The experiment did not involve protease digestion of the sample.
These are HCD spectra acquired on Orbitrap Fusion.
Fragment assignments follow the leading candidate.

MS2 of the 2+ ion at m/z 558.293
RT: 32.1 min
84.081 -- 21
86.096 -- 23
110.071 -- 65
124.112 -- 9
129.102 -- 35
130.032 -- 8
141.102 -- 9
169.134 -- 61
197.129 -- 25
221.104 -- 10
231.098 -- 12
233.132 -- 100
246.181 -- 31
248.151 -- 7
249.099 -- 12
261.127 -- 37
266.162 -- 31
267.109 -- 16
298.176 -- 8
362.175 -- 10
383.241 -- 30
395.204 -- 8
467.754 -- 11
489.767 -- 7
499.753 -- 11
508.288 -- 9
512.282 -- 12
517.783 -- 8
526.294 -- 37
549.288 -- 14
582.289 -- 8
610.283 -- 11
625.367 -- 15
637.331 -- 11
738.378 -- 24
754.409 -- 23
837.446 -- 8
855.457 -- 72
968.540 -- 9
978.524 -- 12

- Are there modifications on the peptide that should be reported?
  Yes, oxidation on M1.

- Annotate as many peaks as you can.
  * 246.181 = y2
* 383.241 = y3
* 512.282 = y4
* 625.367 = y5
* 754.409 = y6
* 855.457 = y7
* 968.540 = y8
* 261.127 = b2
* 362.175 = b3
* 499.753 = b8 2+
* 837.446 = y7-H2O
* 197.129 = b2-CH4SO
* 298.176 = b3-CH4SO
* 233.132 = a2
* 526.294 = p-CH4SO 2+
* 549.288 = p-H2O 2+
* 231.098 = internal TE
* 249.099 = internal EH-H2O
* 266.162 = internal HK
* 267.109 = internal EH
* 395.204 = internal EHK
* 508.288 = internal IEHK
* 84.081 = K-NH3 immonium
* 86.096 = L/I immonium
* 110.071 = H immonium

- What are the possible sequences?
  M[+15.9949]LTEIEHKV
Posterior probability: 99%
Alternative assignments: none

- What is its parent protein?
  Nesprin-2 (SYNE2, Q8WXH0), residues 4282 to 4290.

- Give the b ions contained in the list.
  b2, b3 and b8.